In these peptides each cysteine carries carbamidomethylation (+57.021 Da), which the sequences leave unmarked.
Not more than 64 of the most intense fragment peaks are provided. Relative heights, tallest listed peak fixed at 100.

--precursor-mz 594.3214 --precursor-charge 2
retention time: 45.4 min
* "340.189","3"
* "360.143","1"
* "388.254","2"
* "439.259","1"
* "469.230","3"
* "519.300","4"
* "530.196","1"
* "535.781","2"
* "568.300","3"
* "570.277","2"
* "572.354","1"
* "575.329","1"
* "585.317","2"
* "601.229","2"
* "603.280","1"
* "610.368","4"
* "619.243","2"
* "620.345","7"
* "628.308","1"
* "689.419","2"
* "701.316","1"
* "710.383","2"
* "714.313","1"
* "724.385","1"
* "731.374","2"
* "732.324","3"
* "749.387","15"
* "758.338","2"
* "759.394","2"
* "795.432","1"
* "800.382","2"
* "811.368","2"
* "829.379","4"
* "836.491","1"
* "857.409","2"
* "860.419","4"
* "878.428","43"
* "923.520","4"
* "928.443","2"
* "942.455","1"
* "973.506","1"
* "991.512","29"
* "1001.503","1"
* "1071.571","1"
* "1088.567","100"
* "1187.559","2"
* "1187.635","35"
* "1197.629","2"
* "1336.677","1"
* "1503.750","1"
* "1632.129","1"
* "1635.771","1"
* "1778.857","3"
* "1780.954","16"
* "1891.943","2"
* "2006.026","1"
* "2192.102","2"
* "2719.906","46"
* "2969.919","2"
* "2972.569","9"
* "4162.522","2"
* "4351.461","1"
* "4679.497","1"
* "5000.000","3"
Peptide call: VPIEETMGALK
Estimated probability: 99%
Other candidates: nothing close
Mods: none
Molecular formula: C52H90N12O17S
Precursor mass error: +1.3 ppm
Share of listed intensity explained: 66%
Bond coverage: 9 of 10
Peaks accounted for: 340.189: internal PIE, 360.143: internal EET, 388.254: y4, 439.259: b4, 469.230: internal PIEE, 519.300: y5, 535.781: y10-H2O++, 568.300: b5, 570.277: internal PIEET, 585.317: prec-H2O++, 620.345: y6, 701.316: internal PIEETM, 731.374: y7-H2O, 749.387: y7, 800.382: b7, 857.409: b8, 860.419: y8-H2O, 878.428: y8, 928.443: b9, 973.506: y9-H2O, 991.512: y9, 1088.567: y10, 1187.635: prec

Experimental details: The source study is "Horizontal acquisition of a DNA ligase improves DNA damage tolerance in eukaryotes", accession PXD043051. Sample from Adineta vaga. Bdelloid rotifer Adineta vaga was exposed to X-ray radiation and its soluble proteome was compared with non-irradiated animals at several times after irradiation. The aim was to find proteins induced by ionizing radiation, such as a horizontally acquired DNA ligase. Conditions of this sample: material: whole animal soluble protein extract. The peptides come from proteins digested with trypsin. Recorded on timsTOF Pro.